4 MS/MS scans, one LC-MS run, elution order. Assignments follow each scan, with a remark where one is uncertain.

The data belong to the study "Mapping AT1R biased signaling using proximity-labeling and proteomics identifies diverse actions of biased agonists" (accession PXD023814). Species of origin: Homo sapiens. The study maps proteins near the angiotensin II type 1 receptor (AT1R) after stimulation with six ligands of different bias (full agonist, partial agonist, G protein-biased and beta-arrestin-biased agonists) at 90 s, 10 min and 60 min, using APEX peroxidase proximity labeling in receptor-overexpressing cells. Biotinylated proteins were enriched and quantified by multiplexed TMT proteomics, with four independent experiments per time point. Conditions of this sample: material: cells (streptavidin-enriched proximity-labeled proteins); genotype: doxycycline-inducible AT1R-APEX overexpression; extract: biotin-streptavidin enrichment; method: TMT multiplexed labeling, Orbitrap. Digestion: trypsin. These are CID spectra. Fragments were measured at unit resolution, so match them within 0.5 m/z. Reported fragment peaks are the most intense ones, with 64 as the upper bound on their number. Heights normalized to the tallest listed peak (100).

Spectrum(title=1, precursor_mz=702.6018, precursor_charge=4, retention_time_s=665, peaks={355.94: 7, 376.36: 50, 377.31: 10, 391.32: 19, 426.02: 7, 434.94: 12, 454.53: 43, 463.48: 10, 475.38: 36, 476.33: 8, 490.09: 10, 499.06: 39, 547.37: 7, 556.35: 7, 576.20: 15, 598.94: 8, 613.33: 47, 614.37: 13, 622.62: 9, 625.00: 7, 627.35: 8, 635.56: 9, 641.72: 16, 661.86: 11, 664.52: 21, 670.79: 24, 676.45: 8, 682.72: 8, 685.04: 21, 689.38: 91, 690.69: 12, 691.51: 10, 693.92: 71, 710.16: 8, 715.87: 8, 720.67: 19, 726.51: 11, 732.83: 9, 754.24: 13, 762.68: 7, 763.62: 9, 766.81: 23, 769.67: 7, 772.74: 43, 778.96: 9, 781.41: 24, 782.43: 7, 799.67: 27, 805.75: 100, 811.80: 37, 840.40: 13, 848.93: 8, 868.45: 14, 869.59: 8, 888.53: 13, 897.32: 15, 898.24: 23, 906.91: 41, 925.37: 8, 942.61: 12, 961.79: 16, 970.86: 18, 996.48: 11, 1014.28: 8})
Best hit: [TMT6plex]-APNTPASGANGDGSM[Oxidation]SQ[Ammonia-loss]TQSGSTVK[TMT6plex]
Confidence in the match: 0.25
Competing matches: [TMT6plex]-APNTPASGANGDGSM[Oxidation]SQTQ[Ammonia-loss]SGSTVK[TMT6plex] [0.25]; [TMT6plex]-APNTPASGAN[Ammonia-loss]GDGSM[Oxidation]SQTQSGSTVK[TMT6plex] [0.20]
The site of the modification is ambiguous.
Labelled peaks under the best match:
y1 376.36
y1 iso1 377.31
y2 475.38
y2 iso1 476.33
y3 576.20
b4 613.33
b4 iso1 614.37
b12^2 641.72
y13^2 763.62
b6 781.41
b6 iso1 782.43
b7 868.45
b7 iso1 869.59
y16^2 906.91
b8 925.37
y18^2 970.86
b9 996.48
y19^2 1014.28

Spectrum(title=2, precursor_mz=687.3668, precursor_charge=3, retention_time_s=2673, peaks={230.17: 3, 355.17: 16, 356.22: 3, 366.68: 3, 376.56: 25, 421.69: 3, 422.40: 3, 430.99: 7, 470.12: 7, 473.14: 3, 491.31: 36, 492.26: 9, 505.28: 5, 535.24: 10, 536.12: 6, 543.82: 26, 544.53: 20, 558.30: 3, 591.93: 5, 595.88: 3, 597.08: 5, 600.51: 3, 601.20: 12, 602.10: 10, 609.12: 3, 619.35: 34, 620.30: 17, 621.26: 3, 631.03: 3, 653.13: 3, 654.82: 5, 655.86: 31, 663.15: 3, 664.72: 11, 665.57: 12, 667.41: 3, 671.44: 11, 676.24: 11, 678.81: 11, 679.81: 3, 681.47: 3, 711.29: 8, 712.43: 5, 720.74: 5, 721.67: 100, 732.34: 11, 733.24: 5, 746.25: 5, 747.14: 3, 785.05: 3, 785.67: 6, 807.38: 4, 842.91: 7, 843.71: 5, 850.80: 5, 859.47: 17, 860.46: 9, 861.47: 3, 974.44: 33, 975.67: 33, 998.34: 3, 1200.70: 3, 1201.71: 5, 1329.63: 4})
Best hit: [TMT6plex]-IC[Carbamidomethyl]QDIDPEQLQDK[TMT6plex]
Confidence in the match: 0.99
Competing matches: -
Calculated mass: 2059.0662 Da
Cleavages seen: 8 of 12
Protein match: Importin subunit beta-1 (KPNB1, Q14974)
Specificity: one end was not made by the enzyme
Labelled peaks:
y4^2 366.68
y2 491.31
y2 iso1 492.26
y7-NH3^2 or y7-H2O^2 535.24
y7^2 543.82
y8^2 or b8^2 601.20
y3 619.35
y3 iso1 620.30
b9-H2O^2 655.86
b9^2 664.72
b10^2 721.67
y4 732.34
y4 iso1 733.24
b4 746.25
b4 iso1 747.14
b12^2 842.91
b5 859.47
y5 860.46
y5 iso1 861.47
b6 974.44
b8 1200.70
y8 1201.71

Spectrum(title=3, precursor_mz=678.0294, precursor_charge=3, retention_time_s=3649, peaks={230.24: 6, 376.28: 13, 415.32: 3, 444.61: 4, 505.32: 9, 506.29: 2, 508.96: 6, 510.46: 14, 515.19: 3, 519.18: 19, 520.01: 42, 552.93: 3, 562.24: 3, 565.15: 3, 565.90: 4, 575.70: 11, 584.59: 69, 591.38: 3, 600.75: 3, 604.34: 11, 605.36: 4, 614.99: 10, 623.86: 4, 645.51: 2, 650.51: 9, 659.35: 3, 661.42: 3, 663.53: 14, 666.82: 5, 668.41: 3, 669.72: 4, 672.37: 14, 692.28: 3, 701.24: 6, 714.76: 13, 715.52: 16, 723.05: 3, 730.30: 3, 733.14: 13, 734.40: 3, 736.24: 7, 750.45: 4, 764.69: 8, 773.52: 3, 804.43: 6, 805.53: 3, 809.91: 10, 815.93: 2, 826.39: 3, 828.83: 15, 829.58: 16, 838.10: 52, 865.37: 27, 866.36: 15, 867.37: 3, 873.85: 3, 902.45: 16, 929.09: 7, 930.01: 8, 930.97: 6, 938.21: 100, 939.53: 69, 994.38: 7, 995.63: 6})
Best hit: [TMT6plex]-GQFSTDELVAEVEK[TMT6plex] with a sodium ion in place of a proton (+21.982 Da); the site is not settled
Confidence in the match: 0.90
Competing matches: -
Labelled peaks:
y1 376.28
b2 415.32
y2 505.32
y2 iso1 506.29
b3 562.24
y8^2 584.59
y3 604.34
y3 iso1 605.36
b9^2 614.99
b10^2 650.51
prec-H2O^3 672.37
y10^2 692.28
b11^2 714.76
b5 750.45
b12^2 764.69
y5 804.43
y5 iso1 805.53
b13^2 828.83
b6 865.37
b6 iso1 866.36

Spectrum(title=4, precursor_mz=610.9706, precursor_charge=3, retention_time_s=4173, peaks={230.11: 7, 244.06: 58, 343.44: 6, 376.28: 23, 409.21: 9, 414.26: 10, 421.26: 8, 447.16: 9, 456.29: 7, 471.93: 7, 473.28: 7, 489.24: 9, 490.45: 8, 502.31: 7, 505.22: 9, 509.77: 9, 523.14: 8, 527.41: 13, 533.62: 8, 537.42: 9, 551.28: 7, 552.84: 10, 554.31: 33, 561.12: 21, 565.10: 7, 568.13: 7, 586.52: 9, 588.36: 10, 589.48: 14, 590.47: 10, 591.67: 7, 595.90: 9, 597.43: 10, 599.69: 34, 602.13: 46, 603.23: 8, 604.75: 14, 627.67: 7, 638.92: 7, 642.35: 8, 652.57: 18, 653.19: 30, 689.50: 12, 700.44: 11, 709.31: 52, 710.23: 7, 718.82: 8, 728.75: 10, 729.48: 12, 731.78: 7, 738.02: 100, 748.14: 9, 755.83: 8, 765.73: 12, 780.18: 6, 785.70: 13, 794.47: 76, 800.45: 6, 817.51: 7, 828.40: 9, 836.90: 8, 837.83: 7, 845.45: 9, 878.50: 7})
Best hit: [TMT6plex]-EAMQQADDWLGIPQ
Confidence in the match: 0.90
Competing matches: -
Calculated mass: 1829.8821 Da
Cleavages seen: 8 of 13
Protein match: Filamin-A (FLNA, P21333)
Specificity: one end was not made by the enzyme
Labelled peaks:
y2 244.06
y4 414.26
b7^2 502.31
y5 527.41
b3 561.12
b9^2 653.19
b4 689.50
b10-H2O^2 700.44
b10^2 709.31
b11^2 738.02
b12^2 794.47
b5-NH3 800.45
b5 817.51
y7 828.40